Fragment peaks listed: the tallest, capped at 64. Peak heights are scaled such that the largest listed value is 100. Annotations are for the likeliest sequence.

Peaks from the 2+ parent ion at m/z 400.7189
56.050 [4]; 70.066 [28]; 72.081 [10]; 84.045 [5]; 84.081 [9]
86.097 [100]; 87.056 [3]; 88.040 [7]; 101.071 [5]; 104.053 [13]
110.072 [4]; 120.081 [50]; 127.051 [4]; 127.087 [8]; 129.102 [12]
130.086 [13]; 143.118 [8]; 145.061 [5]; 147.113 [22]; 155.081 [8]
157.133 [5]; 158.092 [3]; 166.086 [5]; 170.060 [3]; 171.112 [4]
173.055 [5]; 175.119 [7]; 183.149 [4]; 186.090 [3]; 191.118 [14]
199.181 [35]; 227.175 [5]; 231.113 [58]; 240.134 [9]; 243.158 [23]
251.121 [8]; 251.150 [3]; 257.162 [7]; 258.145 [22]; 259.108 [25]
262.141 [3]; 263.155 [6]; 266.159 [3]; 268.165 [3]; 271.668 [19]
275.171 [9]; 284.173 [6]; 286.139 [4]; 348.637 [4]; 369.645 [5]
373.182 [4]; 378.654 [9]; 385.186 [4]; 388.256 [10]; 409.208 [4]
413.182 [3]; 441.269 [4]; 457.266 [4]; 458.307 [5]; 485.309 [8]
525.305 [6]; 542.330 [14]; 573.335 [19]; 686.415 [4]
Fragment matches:
| m/z | ion |
|---|---|
| 147.113 | y_1+ +K |
| 275.171 | y_2+ +Q |
| 388.256 | y_3+ +L |
| 485.309 | y_4+ +P |
| 243.158 | y_4++ |
| 542.330 | y_5+ +G |
| 271.668 | y_5++ |
| 259.108 | b_2+ +(pyro)-QF |
| 413.182 | b_4+ +GP |
| 129.102 | y_1-H2O+ |
| 130.086 | y_1-NH3+ |
| 257.162 | y_2-H2O+ |
| 258.145 | y_2-NH3+ |
| 525.305 | y_5-NH3+ |
| 263.155 | y_5-NH3++ |
| 84.045 | a_1+ |
| 231.113 | a_2+ |
| 385.186 | a_4+ |
| 127.087 | int GP-CO |
| 155.081 | int GP |
| 268.165 | int GPL |
| 70.066 | imm P |
| 84.081 | imm K-NH3 |
| 86.097 | imm L/I |
| 101.071 | imm Q |
| 120.081 | imm F |
Top hit: (pyro)-QFGPLQK 0.99
Modified residues: cyclisation to pyroglutamate on the N-terminus; Formula: C38H57N9O10; Bond coverage: 5 of 6; Protein match: Eukaryotic translation initiation factor 3 subunit G (PSYICH_LOCUS1038, A0A9P0G4K3); Protein positions: 224-230; Taxon: Psylliodes chrysocephalus

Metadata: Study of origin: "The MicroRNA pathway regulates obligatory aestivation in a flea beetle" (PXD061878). organism=Psylliodes chrysocephalus. The sample: material: whole body, adult females (pool of 4). Protease used: trypsin. Fragmentation was carried out by HCD, with Q Exactive as the instrument.